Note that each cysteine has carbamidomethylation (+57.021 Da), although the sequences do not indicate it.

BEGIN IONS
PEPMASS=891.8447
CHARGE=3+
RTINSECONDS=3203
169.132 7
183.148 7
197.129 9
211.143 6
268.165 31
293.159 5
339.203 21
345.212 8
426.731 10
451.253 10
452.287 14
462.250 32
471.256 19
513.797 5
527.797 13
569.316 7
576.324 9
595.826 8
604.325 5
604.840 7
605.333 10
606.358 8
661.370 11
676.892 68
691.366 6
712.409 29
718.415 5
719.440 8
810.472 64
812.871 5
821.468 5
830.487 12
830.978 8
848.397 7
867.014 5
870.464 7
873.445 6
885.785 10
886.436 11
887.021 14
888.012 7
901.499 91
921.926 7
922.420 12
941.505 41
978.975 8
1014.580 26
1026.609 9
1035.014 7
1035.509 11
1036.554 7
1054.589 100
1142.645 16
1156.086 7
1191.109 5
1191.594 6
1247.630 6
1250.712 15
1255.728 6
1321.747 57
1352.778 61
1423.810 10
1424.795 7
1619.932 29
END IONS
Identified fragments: 169.132 (int(PV-28)), 183.148 (int(IP-28)), 197.129 (int(PV)), 211.143 (int(IP)), 268.165 (int(PVA)), 339.203 (int(PLQ)), 345.212 (y3), 426.731 (b8-18^2+), 451.253 (y9^2+), 452.287 (int(PLQL)), 462.250 (b9-18^2+), 471.256 (b9^2+), 527.797 (b10^2+), 576.324 (b11^2+), 604.325 (y6), 606.358 (int(PVAPLQ)), 661.370 (b13^2+), 676.892 (y13^2+), 691.366 (y7), 712.409 (y14^2+), 810.472 (y16^2+), 821.468 (b16-18^2+), 867.014 (y17^2+), 870.464 (b8), 887.021 (b17^2+), 901.499 (y9), 941.505 (b9), 1014.580 (y10), 1026.609 (b20-18^2+), 1054.589 (b10), 1142.645 (y11), 1250.712 (b12), 1255.728 (y12), 1321.747 (b13), 1352.778 (y13), 1423.810 (y14), 1619.932 (y16)
Likeliest peptide: EREGLLATAIPVAPLQLPLSGTTPTK [high]
Theoretical neutral mass: 2672.5113 Da; Bonds covered: 13 of 25; Neutral mass: 2672.512 Da

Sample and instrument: The sample: run type: standard. Ion dissociation was performed by HCD. No biological sample was used; the peptides were synthesised.